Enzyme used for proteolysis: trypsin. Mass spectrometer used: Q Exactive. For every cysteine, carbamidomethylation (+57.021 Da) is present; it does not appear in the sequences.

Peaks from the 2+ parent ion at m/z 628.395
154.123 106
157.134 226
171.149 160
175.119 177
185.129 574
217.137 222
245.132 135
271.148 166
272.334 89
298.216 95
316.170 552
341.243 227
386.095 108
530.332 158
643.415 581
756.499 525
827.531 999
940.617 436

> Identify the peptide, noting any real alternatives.
LAMLAILELLR
Estimated confidence: confident, 99%
Close rivals: n/a

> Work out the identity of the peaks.
y7	827.531
y5	643.415
b2	185.129
b3	316.170
y6	756.499
y8	940.617
a2	157.134
int(ML-28)	217.137
y1	175.119
y4	530.332
int(ML)	245.132